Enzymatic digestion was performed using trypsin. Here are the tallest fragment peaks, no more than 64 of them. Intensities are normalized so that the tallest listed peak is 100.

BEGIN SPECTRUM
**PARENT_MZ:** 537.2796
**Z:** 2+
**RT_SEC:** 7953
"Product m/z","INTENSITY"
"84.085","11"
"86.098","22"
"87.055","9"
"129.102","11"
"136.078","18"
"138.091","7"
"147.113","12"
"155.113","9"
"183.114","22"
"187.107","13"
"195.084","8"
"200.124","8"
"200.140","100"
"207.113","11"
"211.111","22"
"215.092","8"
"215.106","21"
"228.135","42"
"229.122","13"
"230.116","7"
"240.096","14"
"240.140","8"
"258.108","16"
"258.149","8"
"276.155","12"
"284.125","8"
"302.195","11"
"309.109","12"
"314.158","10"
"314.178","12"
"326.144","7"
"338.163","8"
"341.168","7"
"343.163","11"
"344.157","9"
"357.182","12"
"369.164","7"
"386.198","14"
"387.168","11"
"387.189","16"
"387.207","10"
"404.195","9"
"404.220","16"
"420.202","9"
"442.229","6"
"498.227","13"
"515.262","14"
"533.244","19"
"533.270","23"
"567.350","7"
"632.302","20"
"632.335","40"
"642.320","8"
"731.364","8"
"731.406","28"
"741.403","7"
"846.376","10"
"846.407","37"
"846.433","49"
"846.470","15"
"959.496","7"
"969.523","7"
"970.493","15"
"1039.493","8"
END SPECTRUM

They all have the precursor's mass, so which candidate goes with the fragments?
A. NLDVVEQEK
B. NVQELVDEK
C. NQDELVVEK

Answer: A
Matched fragment ions of the b and y series: 11 for A, 3 for B and 3 for C.

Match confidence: 99%
Matched peaks: {"86.10": "imm. L/I", "87.06": "a1+", "129.10": "y1-H2O+", "147.11": "y1+", "187.11": "internal-DV-CO", "200.14": "a2+", "211.11": "b2-NH3+", "215.11": "internal-DV", "228.14": "b2+", "229.12": "internal-LD", "230.12": "internal-EQ-CO", "240.10": "internal-EQ-H2O", "258.11": "internal-EQ", "258.15": "y2-H2O+", "276.16": "y2+", "326.14": "b3-NH3+", "343.16": "b3+", "357.18": "y6-H2O++", "386.20": "y3-H2O+", "387.19": "y3-NH3+", "404.22": "y3+", "442.23": "b4+", "515.26": "y4-H2O+", "533.24": "y4+", "632.34": "y5+", "731.41": "y6+", "846.43": "y7+", "959.50": "y8+"}